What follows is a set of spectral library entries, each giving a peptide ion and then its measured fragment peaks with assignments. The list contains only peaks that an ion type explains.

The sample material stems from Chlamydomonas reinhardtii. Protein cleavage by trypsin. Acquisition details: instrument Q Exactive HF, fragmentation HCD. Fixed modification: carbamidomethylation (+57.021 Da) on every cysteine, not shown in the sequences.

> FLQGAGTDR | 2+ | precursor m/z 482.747
101.071[280] Imm-Q
120.081[999] Imm-F
158.092[43] y1-NH3
175.119[318] y1
186.087[32] internal-QG
233.165[739] a2
242.149[56] internal-LQ
251.126[36] y5-H2O 2+
261.159[131] b2
273.119[32] y2-NH3
290.146[55] y2
343.664[316] y7-H2O 2+
391.193[47] y3
430.206[26] y4-H2O
448.215[166] y4
519.252[95] y5
559.250[27] y6-NH3
576.273[629] y6
686.320[79] y7-H2O
687.307[252] y7-NH3
704.332[458] y7
817.414[54] y8
Estimated confidence: 0.99

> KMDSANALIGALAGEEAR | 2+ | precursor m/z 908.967
175.119[291] y1
246.156[236] y2
533.239[105] b5
561.262[158] y5
632.300[193] y6
718.317[134] b7
745.385[144] y7
816.418[120] y8
831.400[170] b8
873.442[999] y9
900.457[108] prec-NH3 2+
944.480[179] b9
986.527[599] y10
1099.609[384] y11
1170.649[279] y12
1284.690[291] y13
1355.728[116] y14
1442.760[172] y15
1557.781[180] y16
Estimated confidence: 0.99

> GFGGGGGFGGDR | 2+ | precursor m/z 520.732
120.081[877] Imm-F
175.119[266] y1
177.102[999] a2
205.097[266] b2
404.189[187] y4
608.277[113] y6
665.303[123] y7
722.321[143] y8
779.344[213] y9
836.362[531] y10
Estimated confidence: 0.99

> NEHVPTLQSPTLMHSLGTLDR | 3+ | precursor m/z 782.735
102.055[111] Imm-E
110.072[754] Imm-H
175.119[382] y1
181.097[141] internal-PT-H2O
199.107[153] internal-PT
209.140[264] internal-HV-CO
237.135[247] internal-HV
244.093[113] b2
363.141[357] b3-H2O
381.152[999] b3
452.225[141] a4
480.220[346] b4
561.300[120] y5
761.415[245] y7
898.473[256] y8
933.990[254] y17 2+
1029.513[158] y9
1340.701[281] y12
1427.737[166] y13
Estimated confidence: 0.99

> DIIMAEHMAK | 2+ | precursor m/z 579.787
110.072[102] Imm-H
129.102[74] y1-H2O
130.086[49] y1-NH3
147.113[86] y1
201.123[999] a2
217.137[138] internal-IM-CO
218.150[29] y2
229.118[443] b2
245.132[32] internal-IM
267.108[36] internal-EH
269.105[73] internal-HM
338.146[86] internal-AEH
342.203[84] b3
349.190[53] y3
465.730[25] y8 2+
469.186[144] internal-MAEH
486.249[119] y4
615.294[45] y5
686.328[230] y6
817.369[283] y7
930.451[146] y8
Estimated confidence: 0.99